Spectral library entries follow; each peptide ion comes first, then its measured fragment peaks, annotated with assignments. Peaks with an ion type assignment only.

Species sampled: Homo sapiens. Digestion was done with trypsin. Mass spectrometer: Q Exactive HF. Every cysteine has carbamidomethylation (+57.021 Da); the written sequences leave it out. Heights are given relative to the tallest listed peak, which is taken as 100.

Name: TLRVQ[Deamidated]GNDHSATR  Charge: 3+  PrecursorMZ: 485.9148
picco 110.0717: 76 <imm(H)>
picco 158.0918: 4 <y1-NH3>
picco 175.1189: 27 <y1>
picco 187.1436: 21 <a2>
picco 215.1384: 3 <b2>
picco 225.0975: 12 <int(HS)>
picco 276.1666: 4 <y2>
picco 277.1456: 12 <y5-H2O++>
picco 286.1511: 24 <y5++>
picco 347.2025: 25 <y3>
picco 429.1947: 4 <y8++>
picco 434.2358: 100 <y4>
picco 479.9110: 10 <precursor-H2O+++>
picco 553.2816: 3 <y5-H2O>
picco 555.2740: 3 <b10++>
picco 571.2908: 17 <y5>
picco 599.3503: 16 <b5>
picco 612.7900: 3 <y11-NH3++>
picco 656.3743: 14 <b6>
picco 686.3185: 4 <y6>
picco 770.4129: 13 <b7>
picco 885.4418: 73 <b8>
Reliability: 0.98